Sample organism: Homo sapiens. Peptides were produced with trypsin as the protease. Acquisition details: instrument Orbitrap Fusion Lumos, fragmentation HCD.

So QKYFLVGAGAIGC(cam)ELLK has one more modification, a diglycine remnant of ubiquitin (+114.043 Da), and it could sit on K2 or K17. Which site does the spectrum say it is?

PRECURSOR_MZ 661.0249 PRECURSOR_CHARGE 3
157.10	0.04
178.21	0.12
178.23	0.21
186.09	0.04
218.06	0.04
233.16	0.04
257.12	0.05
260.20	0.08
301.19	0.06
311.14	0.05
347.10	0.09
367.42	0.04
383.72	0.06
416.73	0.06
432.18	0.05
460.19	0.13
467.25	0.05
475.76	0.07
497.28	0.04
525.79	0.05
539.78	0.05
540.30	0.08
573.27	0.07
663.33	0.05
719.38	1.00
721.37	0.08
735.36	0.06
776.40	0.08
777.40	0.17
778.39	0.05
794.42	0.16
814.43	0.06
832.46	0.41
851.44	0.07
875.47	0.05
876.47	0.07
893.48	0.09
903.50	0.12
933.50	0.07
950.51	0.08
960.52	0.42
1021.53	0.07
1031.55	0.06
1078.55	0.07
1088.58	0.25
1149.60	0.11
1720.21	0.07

Modification site K2, peptide QK(gg)YFLVGAGAIGC(cam)ELLK. Supporting ion data: y6 at 719.38, y7 at 832.46 and y9 at 960.52. Fit: K2, not K17.

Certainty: almost certain
Peak annotations: 157.10: int VG; 186.09: int GAG; 218.06: int GC(cam); 257.12: int GAGA; 260.20: y2; 311.14: int YF; 347.10: int GC(cam)E; 416.73: y7²⁺; 460.19: int IGC(cam)E; 467.25: b7-NH3²⁺; 475.76: b7²⁺; 539.78: b9²⁺; 663.33: b4-H2O; 719.38: y6; 776.40: b5-H2O; 777.40: b5-NH3; 794.42: b5; 832.46: y7; 875.47: b6-H2O; 876.47: b6-NH3; 893.48: b6; 903.50: y8; 933.50: b7-NH3; 950.51: b7; 960.52: y9; 1021.53: b8; 1031.55: y10; 1078.55: b9; 1088.58: y11; 1149.60: b10